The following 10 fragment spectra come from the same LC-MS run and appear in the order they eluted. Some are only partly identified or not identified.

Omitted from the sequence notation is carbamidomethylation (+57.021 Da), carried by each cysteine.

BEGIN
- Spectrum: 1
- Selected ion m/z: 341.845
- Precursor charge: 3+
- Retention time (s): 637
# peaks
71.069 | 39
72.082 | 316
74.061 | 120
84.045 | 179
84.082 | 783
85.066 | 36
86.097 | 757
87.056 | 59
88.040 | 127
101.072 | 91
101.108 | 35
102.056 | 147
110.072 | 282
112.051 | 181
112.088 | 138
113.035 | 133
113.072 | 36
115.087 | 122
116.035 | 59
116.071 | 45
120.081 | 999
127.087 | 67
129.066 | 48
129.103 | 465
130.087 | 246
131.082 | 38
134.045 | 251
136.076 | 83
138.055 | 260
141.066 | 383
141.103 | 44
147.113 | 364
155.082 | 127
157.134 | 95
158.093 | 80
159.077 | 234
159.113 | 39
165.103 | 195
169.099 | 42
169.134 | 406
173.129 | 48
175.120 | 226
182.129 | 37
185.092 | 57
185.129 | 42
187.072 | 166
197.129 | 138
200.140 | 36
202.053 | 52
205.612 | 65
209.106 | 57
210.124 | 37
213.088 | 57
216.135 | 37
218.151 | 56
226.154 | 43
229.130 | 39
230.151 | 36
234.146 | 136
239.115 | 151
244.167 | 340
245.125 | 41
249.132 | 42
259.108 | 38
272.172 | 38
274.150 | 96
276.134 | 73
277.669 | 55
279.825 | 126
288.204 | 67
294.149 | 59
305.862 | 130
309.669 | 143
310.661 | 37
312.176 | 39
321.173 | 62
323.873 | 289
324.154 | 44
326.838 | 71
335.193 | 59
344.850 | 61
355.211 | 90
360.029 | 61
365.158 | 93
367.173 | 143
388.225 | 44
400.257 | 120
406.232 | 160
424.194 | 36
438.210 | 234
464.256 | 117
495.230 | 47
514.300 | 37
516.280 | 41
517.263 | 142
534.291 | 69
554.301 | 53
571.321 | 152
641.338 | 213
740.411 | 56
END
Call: ADPVSAQHAK
How sure: good, 90%
Not ruled out: none
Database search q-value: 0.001
Precursor neutral mass: 1022.513 Da
Interpreted peaks: 147.113 [y(1)] | 74.061 [y(1)^2] | 218.151 [y(2)] | 355.211 [y(3)] | 554.301 [y(5)] | 641.338 [y(6)] | 321.173 [y(6)^2] | 740.411 [y(7)] | 279.825 [y(8)^3] | 187.072 [b(2)] | 129.103 [y(1)-18] | 130.087 [y(1)-17] | 200.140 [y(2)-18] | 159.077 [a(2)] | 72.082 [imm. V] | 84.045 [imm. Q-17] | 84.082 [imm. K-17] | 88.040 [imm. D] | 101.072 [imm. Q] | 101.108 [imm. K] | 110.072 [imm. H]

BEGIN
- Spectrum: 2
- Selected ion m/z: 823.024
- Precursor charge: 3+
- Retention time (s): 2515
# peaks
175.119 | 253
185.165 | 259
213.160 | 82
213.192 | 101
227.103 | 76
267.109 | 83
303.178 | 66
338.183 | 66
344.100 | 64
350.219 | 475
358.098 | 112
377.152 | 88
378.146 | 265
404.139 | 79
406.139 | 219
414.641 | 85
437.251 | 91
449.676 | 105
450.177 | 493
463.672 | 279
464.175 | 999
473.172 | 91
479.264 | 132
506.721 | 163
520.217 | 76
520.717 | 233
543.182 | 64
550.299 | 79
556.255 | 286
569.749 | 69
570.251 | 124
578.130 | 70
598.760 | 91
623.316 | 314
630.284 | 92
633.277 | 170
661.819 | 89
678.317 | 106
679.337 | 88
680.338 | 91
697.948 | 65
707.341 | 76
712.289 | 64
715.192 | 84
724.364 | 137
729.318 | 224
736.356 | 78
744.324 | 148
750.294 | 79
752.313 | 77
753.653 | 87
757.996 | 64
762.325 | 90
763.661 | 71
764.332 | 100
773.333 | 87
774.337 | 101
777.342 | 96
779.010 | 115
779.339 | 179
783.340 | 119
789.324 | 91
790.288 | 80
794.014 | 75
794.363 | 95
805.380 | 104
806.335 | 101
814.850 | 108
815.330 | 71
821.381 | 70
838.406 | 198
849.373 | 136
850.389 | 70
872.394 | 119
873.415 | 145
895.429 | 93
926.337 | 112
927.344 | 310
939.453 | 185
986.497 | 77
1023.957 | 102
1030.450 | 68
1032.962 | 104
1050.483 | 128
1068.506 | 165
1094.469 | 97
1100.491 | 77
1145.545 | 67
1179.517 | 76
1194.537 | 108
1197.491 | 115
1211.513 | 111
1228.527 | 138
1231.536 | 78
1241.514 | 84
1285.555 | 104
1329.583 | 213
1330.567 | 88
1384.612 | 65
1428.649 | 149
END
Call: unknown
Precursor neutral mass: 2466.050 Da

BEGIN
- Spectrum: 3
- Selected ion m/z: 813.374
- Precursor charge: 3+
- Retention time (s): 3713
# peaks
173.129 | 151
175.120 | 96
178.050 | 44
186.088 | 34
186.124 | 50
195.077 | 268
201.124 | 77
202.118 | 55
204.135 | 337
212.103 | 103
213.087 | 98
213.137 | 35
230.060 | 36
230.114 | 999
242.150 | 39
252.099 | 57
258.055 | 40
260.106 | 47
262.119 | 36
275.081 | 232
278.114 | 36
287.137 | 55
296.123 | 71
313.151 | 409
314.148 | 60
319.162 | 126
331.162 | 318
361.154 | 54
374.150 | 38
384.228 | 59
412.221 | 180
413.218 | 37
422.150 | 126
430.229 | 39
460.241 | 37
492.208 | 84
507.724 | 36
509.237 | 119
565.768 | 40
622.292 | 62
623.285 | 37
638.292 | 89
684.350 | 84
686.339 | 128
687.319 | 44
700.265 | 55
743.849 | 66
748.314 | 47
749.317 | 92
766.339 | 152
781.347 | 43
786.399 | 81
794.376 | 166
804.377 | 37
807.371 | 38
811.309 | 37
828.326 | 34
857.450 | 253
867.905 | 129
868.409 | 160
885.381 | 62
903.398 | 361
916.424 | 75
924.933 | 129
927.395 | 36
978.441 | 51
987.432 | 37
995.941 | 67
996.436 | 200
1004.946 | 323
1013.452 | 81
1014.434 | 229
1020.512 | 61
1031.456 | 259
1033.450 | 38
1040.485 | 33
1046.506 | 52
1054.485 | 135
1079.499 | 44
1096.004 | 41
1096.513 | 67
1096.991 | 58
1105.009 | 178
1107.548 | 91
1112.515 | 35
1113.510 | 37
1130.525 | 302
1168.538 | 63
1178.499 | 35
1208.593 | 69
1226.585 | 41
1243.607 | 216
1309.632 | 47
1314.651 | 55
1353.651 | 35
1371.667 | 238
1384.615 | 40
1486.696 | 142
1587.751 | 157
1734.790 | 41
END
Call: TQTVCNFTDGALVQHQEW(kyn)DGK
How sure: good, 90%
Not ruled out: none
Precursor neutral mass: 2437.100 Da
Interpreted peaks: 204.135 [y(2)] | 319.162 [y(3)] | 509.237 [y(4)] | 766.339 [y(6)] | 903.398 [y(7)] | 1031.456 [y(8)] | 1130.525 [y(9)] | 565.768 [y(9)^2] | 1243.607 [y(10)] | 1314.651 [y(11)] | 1371.667 [y(12)] | 686.339 [y(12)^2] | 1486.696 [y(13)] | 743.849 [y(13)^2] | 1587.751 [y(14)] | 794.376 [y(14)^2] | 867.905 [y(15)^2] | 924.933 [y(16)^2] | 1004.946 [y(17)^2] | 1054.485 [y(18)^2] | 1105.009 [y(19)^2] | 230.114 [b(2)] | 331.162 [b(3)] | 430.229 [b(4)] | 186.124 [y(2)-18] | 492.208 [y(4)-17] | 749.317 [y(6)-17] | 885.381 [y(7)-18] | 1013.452 [y(8)-18] | 1014.434 [y(8)-17] | 507.724 [y(8)-17^2] | 1112.515 [y(9)-18] | 1226.585 [y(10)-17] | 1353.651 [y(12)-18] | 916.424 [y(16)-17^2] | 995.941 [y(17)-18^2] | 996.436 [y(17)-17^2] | 1096.004 [y(19)-18^2] | 212.103 [b(2)-18] | 213.087 [b(2)-17] | 313.151 [b(3)-18] | 412.221 [b(4)-18] | 202.118 [a(2)] | 807.371 [prec-18^3] | 173.129 [int(TV-28)] | 201.124 [int(TV)] | 242.150 [int(GAL)] | 260.106 [int(VC)] | 262.119 [int(NF)] | 275.081 [int(CN)] | 361.154 [int(TVC)] | 374.150 [int(VCN)] | 422.150 [int(CNF)] | 868.409 [y(15)^2 iso1] | 1096.513 [y(19)-18^2 iso1] | 1113.510 [y(9)-18 iso1]

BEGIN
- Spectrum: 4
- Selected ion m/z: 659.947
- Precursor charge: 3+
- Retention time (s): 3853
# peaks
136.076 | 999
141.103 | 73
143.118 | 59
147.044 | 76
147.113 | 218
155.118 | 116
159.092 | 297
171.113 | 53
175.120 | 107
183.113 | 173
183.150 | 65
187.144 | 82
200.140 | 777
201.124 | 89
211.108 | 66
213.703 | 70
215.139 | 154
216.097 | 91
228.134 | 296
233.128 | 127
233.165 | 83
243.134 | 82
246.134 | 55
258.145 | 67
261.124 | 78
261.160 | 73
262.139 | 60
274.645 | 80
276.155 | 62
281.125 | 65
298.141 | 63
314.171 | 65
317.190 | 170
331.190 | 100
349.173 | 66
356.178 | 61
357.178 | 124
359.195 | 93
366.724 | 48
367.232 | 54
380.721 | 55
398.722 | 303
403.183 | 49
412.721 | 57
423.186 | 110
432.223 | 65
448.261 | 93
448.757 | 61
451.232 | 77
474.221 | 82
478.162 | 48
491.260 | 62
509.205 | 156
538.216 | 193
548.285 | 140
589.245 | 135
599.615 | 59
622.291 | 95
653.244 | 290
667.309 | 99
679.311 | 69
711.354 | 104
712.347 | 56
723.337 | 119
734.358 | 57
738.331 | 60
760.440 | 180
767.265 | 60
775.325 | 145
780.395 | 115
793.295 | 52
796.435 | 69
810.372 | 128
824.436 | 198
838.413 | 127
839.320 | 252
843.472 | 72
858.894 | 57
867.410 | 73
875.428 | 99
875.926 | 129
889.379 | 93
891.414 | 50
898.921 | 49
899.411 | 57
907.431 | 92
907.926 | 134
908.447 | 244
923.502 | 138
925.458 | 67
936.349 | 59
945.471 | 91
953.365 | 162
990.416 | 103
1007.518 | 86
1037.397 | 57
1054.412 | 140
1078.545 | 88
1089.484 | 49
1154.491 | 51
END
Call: unassigned
Precursor neutral mass: 1976.819 Da

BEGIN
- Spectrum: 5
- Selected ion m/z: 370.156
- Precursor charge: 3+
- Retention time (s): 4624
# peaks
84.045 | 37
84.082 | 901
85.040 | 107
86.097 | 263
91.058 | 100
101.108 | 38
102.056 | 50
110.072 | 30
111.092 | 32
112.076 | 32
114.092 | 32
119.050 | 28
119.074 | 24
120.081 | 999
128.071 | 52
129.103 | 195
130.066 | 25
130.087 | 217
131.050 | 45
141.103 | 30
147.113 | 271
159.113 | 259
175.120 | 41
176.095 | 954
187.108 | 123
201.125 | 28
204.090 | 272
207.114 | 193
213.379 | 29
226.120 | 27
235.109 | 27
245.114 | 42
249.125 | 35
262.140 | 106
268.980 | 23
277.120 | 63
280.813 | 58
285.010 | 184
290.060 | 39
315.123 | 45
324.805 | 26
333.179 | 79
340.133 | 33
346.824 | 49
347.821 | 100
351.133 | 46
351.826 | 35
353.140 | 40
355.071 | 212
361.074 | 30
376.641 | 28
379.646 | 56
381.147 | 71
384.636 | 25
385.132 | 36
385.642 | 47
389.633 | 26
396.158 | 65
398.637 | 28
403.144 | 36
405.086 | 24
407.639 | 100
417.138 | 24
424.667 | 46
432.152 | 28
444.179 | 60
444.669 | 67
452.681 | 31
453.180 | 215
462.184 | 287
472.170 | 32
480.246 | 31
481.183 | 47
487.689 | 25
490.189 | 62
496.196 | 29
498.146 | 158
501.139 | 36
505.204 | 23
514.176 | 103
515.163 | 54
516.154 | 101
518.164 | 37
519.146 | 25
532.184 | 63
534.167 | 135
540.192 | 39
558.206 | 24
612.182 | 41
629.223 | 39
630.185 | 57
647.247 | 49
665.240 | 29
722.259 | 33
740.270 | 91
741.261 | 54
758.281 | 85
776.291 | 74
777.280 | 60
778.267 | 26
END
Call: VSFELFADK with an iron(III) ion in place of three protons (+52.911 Da) (unlocalised)
How sure: fair, 75%
Not ruled out: none
Precursor neutral mass: 1107.446 Da
Interpreted peaks: 147.113 [y(1)] | 262.140 [y(2)] | 333.179 [y(3)] | 480.246 [y(4)] | 505.204 [y(8)^2] | 187.108 [b(2)] | 629.223 [b(5)] | 776.291 [b(6)] | 129.103 [y(1)-18] | 130.087 [y(1)-17] | 245.114 [y(2)-17] | 452.681 [y(7)-18^2] | 496.196 [y(8)-18^2] | 758.281 [b(6)-18] | 159.113 [a(2)] | 84.082 [imm. K-17] | 86.097 [imm. L/I] | 101.108 [imm. K] | 120.081 [imm. F]

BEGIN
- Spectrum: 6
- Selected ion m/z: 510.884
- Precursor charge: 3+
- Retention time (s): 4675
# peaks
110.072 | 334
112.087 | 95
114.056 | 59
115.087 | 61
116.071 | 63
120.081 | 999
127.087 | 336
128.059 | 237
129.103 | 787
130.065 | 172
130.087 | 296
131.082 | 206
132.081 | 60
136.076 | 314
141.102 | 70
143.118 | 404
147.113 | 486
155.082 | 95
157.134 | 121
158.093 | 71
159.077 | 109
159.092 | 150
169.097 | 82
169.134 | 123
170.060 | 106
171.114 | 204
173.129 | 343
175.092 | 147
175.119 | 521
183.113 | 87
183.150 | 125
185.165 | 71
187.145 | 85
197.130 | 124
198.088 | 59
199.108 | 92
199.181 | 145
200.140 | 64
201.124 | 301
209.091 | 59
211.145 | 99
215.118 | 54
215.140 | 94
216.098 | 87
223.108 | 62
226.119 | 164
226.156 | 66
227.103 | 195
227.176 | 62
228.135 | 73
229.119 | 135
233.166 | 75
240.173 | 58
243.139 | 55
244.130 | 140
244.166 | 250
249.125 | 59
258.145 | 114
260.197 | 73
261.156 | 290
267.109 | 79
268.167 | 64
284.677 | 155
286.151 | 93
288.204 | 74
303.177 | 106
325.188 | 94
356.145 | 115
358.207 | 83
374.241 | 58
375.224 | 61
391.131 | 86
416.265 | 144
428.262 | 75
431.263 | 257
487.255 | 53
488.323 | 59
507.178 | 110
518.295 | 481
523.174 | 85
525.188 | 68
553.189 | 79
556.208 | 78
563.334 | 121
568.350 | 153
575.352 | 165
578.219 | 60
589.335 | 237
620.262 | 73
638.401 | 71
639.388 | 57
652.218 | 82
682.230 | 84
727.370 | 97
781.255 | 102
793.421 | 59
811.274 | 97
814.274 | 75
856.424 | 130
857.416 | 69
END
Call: SAIDLEEMASGLNK, carrying an iron(III) ion in place of three protons (+52.911 Da) at an undetermined site
How sure: good, 90%
Not ruled out: none
Precursor neutral mass: 1529.630 Da
Interpreted peaks: 147.113 [y(1)] | 261.156 [y(2)] | 131.082 [y(2)^2] | 374.241 [y(3)] | 431.263 [y(4)] | 518.295 [y(5)] | 589.335 [y(6)] | 159.077 [b(2)] | 553.189 [b(5)] | 682.230 [b(6)] | 811.274 [b(7)] | 129.103 [y(1)-18] | 130.087 [y(1)-17] | 244.130 [y(2)-17] | 244.166 [a(3)] | 525.188 [a(5)] | 198.088 [int(ASG-18)] | 216.098 [int(ASG)] | 258.145 [int(SGL)]

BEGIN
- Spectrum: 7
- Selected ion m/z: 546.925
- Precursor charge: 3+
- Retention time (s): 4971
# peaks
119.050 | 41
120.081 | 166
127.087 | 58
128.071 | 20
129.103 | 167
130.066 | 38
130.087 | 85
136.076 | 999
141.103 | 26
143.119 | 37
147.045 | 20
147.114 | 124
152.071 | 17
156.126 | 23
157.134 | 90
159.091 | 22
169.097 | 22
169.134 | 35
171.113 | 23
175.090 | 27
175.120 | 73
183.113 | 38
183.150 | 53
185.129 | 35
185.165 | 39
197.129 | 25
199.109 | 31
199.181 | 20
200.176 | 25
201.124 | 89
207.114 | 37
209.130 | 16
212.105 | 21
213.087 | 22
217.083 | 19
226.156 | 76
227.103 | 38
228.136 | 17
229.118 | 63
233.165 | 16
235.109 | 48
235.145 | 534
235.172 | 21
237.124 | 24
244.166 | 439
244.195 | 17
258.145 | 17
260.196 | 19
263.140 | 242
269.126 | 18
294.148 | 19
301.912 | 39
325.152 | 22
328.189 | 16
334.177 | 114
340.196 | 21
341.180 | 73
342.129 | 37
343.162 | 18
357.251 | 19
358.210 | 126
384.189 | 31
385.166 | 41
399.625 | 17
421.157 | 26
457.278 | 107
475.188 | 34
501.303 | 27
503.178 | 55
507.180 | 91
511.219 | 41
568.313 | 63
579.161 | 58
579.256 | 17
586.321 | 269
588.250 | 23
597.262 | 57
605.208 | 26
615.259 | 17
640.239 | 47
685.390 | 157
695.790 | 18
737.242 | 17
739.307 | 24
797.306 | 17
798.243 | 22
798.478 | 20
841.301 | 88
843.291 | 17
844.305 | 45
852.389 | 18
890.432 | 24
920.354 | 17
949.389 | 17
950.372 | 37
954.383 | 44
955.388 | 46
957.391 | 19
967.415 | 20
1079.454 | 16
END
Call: VYALPEDLVEVNPK with an iron(III) ion in place of three protons (+52.911 Da) (unlocalised)
How sure: good, 90%
Not ruled out: none
Precursor neutral mass: 1637.753 Da
Interpreted peaks: 147.114 [y(1)] | 244.166 [y(2)] | 358.210 [y(3)] | 457.278 [y(4)] | 586.321 [y(5)] | 685.390 [y(6)] | 798.478 [y(7)] | 263.140 [b(2)] | 334.177 [b(3)] | 841.301 [b(7)] | 954.383 [b(8)] | 129.103 [y(1)-18] | 130.087 [y(1)-17] | 226.156 [y(2)-18] | 341.180 [y(3)-17] | 568.313 [y(5)-18] | 588.250 [y(10)-17^2] | 235.145 [a(2)] | 157.134 [int(AL-28)] | 185.129 [int(AL)] | 201.124 [int(DL-28)] | 207.114 [int(YA-28)] | 212.105 [int(NP)] | 229.118 [int(DL)] | 235.109 [int(YA)] | 325.152 [int(EVN-18)] | 328.189 [int(DLV)] | 343.162 [int(EVN)] | 136.076 [imm. Y] | 955.388 [b(8) iso1]

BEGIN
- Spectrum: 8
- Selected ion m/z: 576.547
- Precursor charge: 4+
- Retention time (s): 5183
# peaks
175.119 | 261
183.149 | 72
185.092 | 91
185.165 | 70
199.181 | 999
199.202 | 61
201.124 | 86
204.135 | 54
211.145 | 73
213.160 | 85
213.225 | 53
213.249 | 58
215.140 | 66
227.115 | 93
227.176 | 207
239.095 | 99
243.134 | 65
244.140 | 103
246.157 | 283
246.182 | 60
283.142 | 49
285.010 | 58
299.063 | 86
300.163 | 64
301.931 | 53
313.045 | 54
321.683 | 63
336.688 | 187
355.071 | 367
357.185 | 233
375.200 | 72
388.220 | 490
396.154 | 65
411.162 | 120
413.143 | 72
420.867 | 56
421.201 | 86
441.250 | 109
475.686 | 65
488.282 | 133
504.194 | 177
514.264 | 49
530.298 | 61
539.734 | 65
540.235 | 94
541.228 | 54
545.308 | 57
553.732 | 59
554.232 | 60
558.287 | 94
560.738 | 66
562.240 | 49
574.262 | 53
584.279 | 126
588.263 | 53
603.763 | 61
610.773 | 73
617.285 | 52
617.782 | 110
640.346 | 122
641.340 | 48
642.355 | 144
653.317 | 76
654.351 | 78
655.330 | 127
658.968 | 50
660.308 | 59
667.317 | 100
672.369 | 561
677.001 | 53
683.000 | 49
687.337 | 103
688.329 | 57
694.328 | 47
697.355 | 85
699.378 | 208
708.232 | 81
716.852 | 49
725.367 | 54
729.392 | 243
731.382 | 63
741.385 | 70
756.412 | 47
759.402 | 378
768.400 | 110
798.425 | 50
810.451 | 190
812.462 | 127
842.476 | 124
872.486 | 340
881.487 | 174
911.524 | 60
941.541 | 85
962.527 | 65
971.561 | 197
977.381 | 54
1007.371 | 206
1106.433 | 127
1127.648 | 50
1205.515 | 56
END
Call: LLSRPQDALEGVVLSPSLEAR, carrying an iron(III) ion in place of three protons (+52.911 Da) at an undetermined site
How sure: good, 90%
Not ruled out: none
Precursor neutral mass: 2302.159 Da
Interpreted peaks: 175.119 [y(1)] | 246.157 [y(2)] | 375.200 [y(3)] | 488.282 [y(4)] | 672.369 [y(6)] | 336.688 [y(6)^2] | 759.402 [y(7)] | 872.486 [y(8)] | 971.561 [y(9)] | 1127.648 [y(11)] | 227.176 [b(2)] | 810.451 [b(7)] | 881.487 [b(8)] | 441.250 [b(8)^2] | 558.287 [y(5)-17] | 741.385 [y(7)-18] | 199.181 [a(2)] | 185.092 [int(SP)] | 185.165 [int(VL-28)] | 201.124 [int(LS)] | 213.160 [int(VL)] | 215.140 [int(LE-28)] | 243.134 [int(LE)] | 244.140 [int(SR)]

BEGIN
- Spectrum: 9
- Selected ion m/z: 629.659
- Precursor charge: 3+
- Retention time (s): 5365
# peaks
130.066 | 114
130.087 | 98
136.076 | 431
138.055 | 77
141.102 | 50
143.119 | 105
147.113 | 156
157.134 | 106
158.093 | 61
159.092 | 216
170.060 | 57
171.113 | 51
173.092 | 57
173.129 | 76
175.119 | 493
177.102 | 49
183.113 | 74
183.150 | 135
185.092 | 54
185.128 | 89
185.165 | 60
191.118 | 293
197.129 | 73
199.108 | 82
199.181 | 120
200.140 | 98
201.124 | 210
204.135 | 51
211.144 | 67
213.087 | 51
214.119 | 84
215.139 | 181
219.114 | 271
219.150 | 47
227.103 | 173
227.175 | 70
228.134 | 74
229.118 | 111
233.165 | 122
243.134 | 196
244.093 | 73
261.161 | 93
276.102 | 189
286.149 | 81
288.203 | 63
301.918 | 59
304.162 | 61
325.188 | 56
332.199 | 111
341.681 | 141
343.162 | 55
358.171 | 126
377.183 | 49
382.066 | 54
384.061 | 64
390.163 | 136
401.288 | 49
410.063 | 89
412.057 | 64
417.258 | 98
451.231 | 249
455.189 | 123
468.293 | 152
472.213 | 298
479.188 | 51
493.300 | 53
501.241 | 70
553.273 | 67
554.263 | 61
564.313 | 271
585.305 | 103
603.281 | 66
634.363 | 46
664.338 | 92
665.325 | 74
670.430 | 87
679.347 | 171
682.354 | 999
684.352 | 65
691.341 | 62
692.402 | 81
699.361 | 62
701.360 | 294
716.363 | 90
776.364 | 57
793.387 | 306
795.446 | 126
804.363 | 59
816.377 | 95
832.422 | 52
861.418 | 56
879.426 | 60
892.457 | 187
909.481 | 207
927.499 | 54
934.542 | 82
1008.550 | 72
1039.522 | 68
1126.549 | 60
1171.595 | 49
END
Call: AFLASPEYVNLPINGN(-nh3)GK
How sure: fair, 65%
Not ruled out: AFLASPEYVNLPIN(-nh3)GNGK - speculative, 5%
Precursor neutral mass: 1885.955 Da
Interpreted peaks (best match): 147.113 [y(1)] | 204.135 [y(2)] | 358.171 [y(4)] | 472.213 [y(5)] | 585.305 [y(6)] | 682.354 [y(7)] | 341.681 [y(7)^2] | 795.446 [y(8)] | 909.481 [y(9)] | 1008.550 [y(10)] | 699.361 [y(13)^2] | 219.114 [b(2)] | 332.199 [b(3)] | 716.363 [b(7)] | 879.426 [b(8)] | 130.087 [y(1)-17] | 455.189 [y(5)-17] | 665.325 [y(7)-17] | 892.457 [y(9)-17] | 861.418 [b(8)-18] | 191.118 [a(2)] | 325.188 [int(NLP)] | 377.183 [int(YVN)] | 603.281 [int(PEYVN)] | 136.076 [imm. Y]

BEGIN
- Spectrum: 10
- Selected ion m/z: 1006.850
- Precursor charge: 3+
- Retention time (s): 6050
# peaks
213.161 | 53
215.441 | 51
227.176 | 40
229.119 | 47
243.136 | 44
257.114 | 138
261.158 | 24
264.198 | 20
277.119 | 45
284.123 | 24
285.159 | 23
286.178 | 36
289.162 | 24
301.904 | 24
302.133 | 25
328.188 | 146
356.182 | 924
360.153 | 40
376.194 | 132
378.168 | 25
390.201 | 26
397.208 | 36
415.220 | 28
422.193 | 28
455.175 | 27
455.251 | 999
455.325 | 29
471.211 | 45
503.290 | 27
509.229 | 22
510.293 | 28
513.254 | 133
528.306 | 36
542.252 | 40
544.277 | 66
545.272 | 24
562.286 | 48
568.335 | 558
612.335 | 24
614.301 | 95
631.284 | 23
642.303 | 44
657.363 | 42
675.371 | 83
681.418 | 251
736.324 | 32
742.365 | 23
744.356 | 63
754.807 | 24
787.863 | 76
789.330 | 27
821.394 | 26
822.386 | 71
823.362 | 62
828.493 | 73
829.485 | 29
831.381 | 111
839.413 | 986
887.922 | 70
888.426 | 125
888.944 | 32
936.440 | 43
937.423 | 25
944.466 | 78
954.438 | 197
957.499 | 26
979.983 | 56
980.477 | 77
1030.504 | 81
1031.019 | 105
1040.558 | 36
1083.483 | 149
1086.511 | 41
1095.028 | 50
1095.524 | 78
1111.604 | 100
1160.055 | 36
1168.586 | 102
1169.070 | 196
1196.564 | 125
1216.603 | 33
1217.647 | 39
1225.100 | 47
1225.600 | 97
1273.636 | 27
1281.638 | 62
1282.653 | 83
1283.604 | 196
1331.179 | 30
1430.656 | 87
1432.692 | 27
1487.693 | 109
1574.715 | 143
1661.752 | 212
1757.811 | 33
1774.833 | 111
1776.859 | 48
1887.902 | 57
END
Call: DLVILLYETALLSSGFSLEDPQTH(ox)ANR
How sure: tentative, 45%
Not ruled out: none
Precursor neutral mass: 3017.528 Da
Interpreted peaks: 289.162 [y(2)] | 513.254 [y(4)] | 614.301 [y(5)] | 742.365 [y(6)] | 839.413 [y(7)] | 954.438 [y(8)] | 1083.483 [y(9)] | 542.252 [y(9)^2] | 1196.564 [y(10)] | 1283.604 [y(11)] | 642.303 [y(11)^2] | 1430.656 [y(12)] | 1487.693 [y(13)] | 744.356 [y(13)^2] | 1574.715 [y(14)] | 787.863 [y(14)^2] | 1661.752 [y(15)] | 831.381 [y(15)^2] | 1774.833 [y(16)] | 887.922 [y(16)^2] | 1887.902 [y(17)] | 944.466 [y(17)^2] | 979.983 [y(18)^2] | 1030.504 [y(19)^2] | 1095.028 [y(20)^2] | 229.119 [b(2)] | 328.188 [b(3)] | 821.394 [y(7)-18] | 822.386 [y(7)-17] | 936.440 [y(8)-18] | 937.423 [y(8)-17] | 1757.811 [y(16)-17] | 1086.511 [y(20)-17^2] | 284.123 [int(ETA-18)] | 286.178 [int(TAL)] | 302.133 [int(ETA)] | 415.220 [int(ETAL)] | 888.426 [y(16)^2 iso1] | 980.477 [y(18)^2 iso1] | 1095.524 [y(20)^2 iso1]

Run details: Source species: Homo sapiens. Protease: trypsin. Ions fragmented via HCD.